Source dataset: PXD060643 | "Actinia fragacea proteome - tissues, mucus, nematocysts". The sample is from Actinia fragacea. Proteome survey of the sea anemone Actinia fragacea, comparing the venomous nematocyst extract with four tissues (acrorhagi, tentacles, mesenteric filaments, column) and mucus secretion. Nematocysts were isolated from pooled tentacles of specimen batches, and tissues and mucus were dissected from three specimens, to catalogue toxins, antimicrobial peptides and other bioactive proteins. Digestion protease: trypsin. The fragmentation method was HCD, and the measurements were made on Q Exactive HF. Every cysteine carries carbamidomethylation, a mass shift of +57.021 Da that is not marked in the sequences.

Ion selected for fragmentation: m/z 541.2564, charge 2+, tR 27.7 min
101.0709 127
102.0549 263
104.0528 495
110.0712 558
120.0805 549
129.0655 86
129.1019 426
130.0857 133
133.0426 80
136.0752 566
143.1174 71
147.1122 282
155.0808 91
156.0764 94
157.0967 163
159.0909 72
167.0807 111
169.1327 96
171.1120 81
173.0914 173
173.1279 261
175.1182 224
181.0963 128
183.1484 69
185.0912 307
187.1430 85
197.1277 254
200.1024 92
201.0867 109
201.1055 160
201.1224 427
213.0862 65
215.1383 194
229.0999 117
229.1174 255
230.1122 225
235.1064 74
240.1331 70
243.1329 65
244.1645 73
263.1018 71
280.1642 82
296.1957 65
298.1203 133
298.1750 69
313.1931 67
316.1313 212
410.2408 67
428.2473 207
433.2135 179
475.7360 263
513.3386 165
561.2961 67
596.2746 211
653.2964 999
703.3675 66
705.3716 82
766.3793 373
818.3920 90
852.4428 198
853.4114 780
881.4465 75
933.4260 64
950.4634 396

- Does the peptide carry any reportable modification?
  None to report.

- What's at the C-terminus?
  R, that is, arginine.

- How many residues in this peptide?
  Number of residues: 10.

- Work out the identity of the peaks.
  y1	175.12
y4	433.21
y5	596.27
y6	653.30
y7	766.38
y8	853.41
y9	950.46
y9^2+	475.74
b2	229.10
b3	316.13
b3-18	298.12
a2	201.11
internal-IG-28	143.12
internal-PS-28	157.10
internal-PS-18	167.08
internal-IG	171.11
internal-SI-28	173.13
internal-PS	185.09
internal-SI	201.12
internal-PSI-18	280.16
internal-PSI	298.18
immonium M	104.05
immonium Y	136.08

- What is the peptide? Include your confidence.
  MPSIGYGSNR, 99%

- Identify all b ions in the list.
  b2 and b3.

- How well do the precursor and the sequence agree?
  The expected m/z is 541.2584, making the error -3.7 ppm.

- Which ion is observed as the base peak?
  m/z 653.2964 is y6: the last 6 residues (GYGSNR), charge 1+.

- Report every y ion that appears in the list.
  y1, y4, y5, y6, y7, y8 and y9.